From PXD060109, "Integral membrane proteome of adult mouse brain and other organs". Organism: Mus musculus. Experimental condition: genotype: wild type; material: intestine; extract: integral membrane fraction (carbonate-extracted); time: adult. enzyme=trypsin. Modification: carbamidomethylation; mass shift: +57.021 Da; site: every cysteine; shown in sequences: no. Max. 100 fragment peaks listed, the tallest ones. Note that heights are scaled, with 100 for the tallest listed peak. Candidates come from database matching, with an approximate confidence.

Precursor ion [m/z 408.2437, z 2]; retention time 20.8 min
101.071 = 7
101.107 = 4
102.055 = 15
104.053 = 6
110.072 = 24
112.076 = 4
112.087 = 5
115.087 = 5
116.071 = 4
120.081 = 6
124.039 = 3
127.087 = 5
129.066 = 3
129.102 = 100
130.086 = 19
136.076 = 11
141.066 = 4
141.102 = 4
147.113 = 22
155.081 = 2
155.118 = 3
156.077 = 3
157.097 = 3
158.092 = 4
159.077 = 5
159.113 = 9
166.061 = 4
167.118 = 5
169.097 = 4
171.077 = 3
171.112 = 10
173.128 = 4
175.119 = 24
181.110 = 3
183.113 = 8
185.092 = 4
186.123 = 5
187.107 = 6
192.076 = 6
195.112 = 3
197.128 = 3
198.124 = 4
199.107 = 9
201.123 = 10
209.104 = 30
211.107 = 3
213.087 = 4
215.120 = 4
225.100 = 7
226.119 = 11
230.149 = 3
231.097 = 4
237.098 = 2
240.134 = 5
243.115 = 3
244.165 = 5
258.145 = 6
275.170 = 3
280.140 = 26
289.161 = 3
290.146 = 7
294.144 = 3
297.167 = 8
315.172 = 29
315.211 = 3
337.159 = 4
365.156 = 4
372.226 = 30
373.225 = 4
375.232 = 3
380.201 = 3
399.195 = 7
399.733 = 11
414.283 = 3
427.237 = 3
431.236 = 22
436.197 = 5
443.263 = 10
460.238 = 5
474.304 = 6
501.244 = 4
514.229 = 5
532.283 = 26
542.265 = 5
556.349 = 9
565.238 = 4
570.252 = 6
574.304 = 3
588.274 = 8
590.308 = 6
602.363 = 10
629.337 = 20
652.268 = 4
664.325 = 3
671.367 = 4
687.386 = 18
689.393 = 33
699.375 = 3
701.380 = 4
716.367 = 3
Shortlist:
- KMIAPQK | 0.99
Modifications: none | Elemental formula: C36H66N10O9S | Error: -0.8 ppm | Backbone bonds with an ion: 6 of 6 | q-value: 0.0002 | Species: Mus musculus
Peak annotations: imm. Q at 101.071; a1 at 101.107; imm. M at 104.053; y1-H2O at 129.102; y1-NH3 at 130.086; y1 at 147.113; b2-NH3 at 243.115; y2-NH3 at 258.145; y2 at 275.170; y3 at 372.226; b3 at 373.225; prec-NH3²⁺ at 399.733; b4-NH3 at 427.237; y4 at 443.263; y5 at 556.349; y6 at 687.386
Likely interfering peptide: TKTEISEM(+15.99)NR (3+, m/z 408.87): y1 at 175.119; b2 at 230.149; y2 at 289.161; y3 at 436.197; b4 at 460.238; y4 at 565.238; y5 at 652.268